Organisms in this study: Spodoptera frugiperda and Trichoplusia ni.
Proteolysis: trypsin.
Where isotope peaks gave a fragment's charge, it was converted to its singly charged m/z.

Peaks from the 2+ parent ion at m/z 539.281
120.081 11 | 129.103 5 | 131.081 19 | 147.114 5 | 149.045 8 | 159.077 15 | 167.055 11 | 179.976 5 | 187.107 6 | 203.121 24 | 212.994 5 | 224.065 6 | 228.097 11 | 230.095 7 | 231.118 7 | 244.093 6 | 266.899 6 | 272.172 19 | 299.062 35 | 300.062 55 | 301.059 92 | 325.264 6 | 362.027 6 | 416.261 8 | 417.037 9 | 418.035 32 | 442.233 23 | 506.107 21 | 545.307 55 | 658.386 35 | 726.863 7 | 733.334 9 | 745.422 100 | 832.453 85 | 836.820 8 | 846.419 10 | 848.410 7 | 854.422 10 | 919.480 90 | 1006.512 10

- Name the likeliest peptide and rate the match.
  ASSSSLEQLR, 99%

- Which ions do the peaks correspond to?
  131.08 = a(2) | 159.08 = b(2) | 228.10 = b(3)-H2O | 416.26 = y(3) | 545.31 = y(4) | 658.39 = y(5) | 745.42 = y(6) | 832.45 = y(7) | 919.48 = y(8) | 1006.51 = y(9)

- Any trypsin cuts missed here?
  None present.

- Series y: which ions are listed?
  y3, y4, y5, y6, y7, y8 and y9.